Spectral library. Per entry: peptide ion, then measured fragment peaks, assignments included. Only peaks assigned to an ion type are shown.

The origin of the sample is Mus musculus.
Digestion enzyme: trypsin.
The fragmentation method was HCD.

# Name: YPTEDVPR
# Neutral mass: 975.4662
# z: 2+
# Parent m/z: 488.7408
No. | Product m/z | Relative | ion
---: | ---: | ---: | ---:
1 | 813.409 | 0.319 | y7
2 | 716.356 | 0.956 | y6
3 | 698.345 | 0.062 | y6-H2O
4 | 615.309 | 0.508 | y5
5 | 486.266 | 0.323 | y4
6 | 443.176 | 0.074 | int. PTED
7 | 407.208 | 0.783 | y7 2+
8 | 371.240 | 0.490 | y3
9 | 272.171 | 0.220 | y2
10 | 261.123 | 0.157 | b2
11 | 255.145 | 0.183 | y2-NH3
12 | 233.128 | 0.254 | a2
13 | 175.119 | 0.240 | y1
14 | 136.076 | 1.000 | immonium Y
Match probability: 99%

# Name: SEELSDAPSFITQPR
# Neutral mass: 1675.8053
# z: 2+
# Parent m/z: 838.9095
No. | Product m/z | Relative | ion
---: | ---: | ---: | ---:
1 | 1331.699 | 0.063 | y12
2 | 1218.609 | 0.349 | y11
3 | 1131.577 | 0.189 | y10
4 | 1016.550 | 0.333 | y9
5 | 945.514 | 1.000 | y8
6 | 927.502 | 0.034 | y8-H2O
7 | 848.464 | 0.054 | y7
8 | 761.428 | 0.047 | y6
9 | 614.362 | 0.090 | y5
10 | 501.277 | 0.142 | y4
11 | 473.261 | 0.041 | y8 2+
12 | 459.207 | 0.065 | b4
13 | 400.229 | 0.045 | y3
14 | 346.124 | 0.468 | b3
15 | 328.113 | 0.072 | b3-H2O
16 | 272.171 | 0.234 | y2
17 | 259.093 | 0.057 | int. EE
18 | 255.145 | 0.042 | y2-NH3
19 | 243.133 | 0.055 | int. EL
20 | 241.082 | 0.041 | int. EE-H2O
21 | 230.113 | 0.035 | int. TQ
22 | 226.118 | 0.044 | int. QP
23 | 225.123 | 0.040 | int. EL-H2O
24 | 217.082 | 0.495 | b2
25 | 215.139 | 0.115 | int. IT
26 | 201.123 | 0.064 | int. LS
27 | 199.071 | 0.058 | b2-H2O
28 | 197.128 | 0.069 | int. IT-H2O
29 | 189.087 | 0.190 | a2
30 | 187.144 | 0.063 | int. IT-CO
31 | 175.119 | 0.119 | y1
32 | 169.097 | 0.044 | int. AP
33 | 120.081 | 0.107 | immonium F
34 | 102.055 | 0.076 | immonium E
35 | 101.071 | 0.058 | immonium Q
Match probability: 99%

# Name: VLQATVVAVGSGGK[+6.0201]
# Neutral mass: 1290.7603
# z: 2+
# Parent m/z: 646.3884
No. | Product m/z | Relative | ion
---: | ---: | ---: | ---:
1 | 1079.612 | 0.209 | y12
2 | 1062.592 | 0.160 | y12-NH3
3 | 951.557 | 0.660 | y11
4 | 933.549 | 0.110 | y11-H2O
5 | 880.519 | 0.652 | y10
6 | 779.471 | 0.407 | y9
7 | 680.404 | 0.869 | y8
8 | 581.335 | 0.878 | y7
9 | 531.306 | 0.480 | y12-H2O 2+
10 | 513.301 | 0.065 | b5
11 | 510.299 | 0.498 | y6
12 | 495.291 | 0.080 | b5-H2O
13 | 412.259 | 0.102 | b4
14 | 411.229 | 0.884 | y5
15 | 371.229 | 0.110 | int. ATVV
16 | 354.208 | 0.232 | y4
17 | 341.218 | 0.417 | b3
18 | 313.187 | 0.093 | int. LQA
19 | 301.150 | 0.080 | int. QAT
20 | 283.140 | 0.170 | int. QAT-H2O
21 | 267.176 | 0.203 | y3
22 | 242.150 | 0.282 | int. LQ
23 | 213.160 | 0.451 | b2
24 | 210.155 | 0.127 | y2
25 | 201.123 | 0.091 | int. TV
26 | 200.103 | 0.236 | int. QA
27 | 185.165 | 1.000 | a2
28 | 173.129 | 0.104 | int. TV-CO
29 | 172.108 | 0.112 | int. QA-CO
30 | 135.123 | 0.304 | y1-H2O
31 | 101.071 | 0.657 | immonium Q
Match probability: 99%